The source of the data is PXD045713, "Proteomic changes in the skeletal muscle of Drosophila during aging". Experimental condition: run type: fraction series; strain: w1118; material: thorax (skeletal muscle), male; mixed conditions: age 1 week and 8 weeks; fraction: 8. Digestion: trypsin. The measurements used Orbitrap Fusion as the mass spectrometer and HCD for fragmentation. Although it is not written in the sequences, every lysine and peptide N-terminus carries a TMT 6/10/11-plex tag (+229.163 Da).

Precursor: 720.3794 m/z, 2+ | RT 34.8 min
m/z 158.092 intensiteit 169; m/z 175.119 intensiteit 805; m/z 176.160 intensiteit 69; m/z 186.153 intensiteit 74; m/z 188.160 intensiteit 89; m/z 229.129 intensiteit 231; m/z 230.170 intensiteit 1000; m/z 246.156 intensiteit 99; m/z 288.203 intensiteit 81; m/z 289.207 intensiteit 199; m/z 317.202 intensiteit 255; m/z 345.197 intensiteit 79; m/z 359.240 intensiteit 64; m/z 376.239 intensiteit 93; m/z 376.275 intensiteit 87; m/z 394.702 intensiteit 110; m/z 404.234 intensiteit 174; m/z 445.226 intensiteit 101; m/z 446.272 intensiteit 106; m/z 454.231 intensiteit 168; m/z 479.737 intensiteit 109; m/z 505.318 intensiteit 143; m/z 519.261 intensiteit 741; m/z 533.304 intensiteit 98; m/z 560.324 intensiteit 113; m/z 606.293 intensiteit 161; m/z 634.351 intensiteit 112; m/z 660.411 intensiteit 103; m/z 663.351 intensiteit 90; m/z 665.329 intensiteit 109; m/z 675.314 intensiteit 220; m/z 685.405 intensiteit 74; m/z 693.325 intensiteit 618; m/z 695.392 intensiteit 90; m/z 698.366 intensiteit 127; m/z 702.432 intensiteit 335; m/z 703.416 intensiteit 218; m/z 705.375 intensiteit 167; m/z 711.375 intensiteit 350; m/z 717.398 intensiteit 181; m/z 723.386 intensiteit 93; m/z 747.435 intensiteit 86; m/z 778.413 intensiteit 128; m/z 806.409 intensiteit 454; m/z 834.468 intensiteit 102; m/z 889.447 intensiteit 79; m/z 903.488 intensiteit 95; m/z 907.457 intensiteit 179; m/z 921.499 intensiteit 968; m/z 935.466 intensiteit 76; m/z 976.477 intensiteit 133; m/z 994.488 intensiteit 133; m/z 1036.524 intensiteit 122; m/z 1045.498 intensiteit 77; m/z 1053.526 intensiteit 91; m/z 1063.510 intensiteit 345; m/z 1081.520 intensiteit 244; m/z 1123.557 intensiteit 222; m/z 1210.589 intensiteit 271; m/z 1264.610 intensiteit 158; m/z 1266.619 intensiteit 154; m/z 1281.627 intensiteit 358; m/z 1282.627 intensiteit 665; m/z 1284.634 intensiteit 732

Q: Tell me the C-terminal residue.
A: Arginine [R].

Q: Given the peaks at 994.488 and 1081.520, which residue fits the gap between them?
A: A residue mass of 87.032, that of serine (S), matches the observed gap of 87.032.

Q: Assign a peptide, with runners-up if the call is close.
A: SSDSSLTSSIAR
Confidence in the match: high

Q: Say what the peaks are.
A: 158.092 y1-NH3, 175.119 y1, 229.129 y2-NH3, 230.170 whole tag, 246.156 y2, 289.207 a1, 317.202 b1, 359.240 y3, 376.239 a2, 404.234 b2, 446.272 y4, 519.261 b3, 533.304 y5, 606.293 b4, 634.351 y6, 665.329 a5, 675.314 b5-H2O, 693.325 b5, 711.375 precursor-H2O++, 747.435 y7, 778.413 a6, 806.409 b6, 834.468 y8, 889.447 b7-H2O, 903.488 y9-H2O, 907.457 b7, 921.499 y9, 976.477 b8-H2O, 994.488 b8, 1036.524 y10, 1053.526 a9, 1063.510 b9-H2O, 1081.520 b9, 1123.557 y11

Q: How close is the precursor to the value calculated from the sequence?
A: m/z calculated: 720.3806. Resulting error: -1.7 ppm.

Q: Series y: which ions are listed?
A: y1, y2, y3, y4, y5, y6, y7, y8, y9, y10 and y11.

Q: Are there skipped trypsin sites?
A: Zero.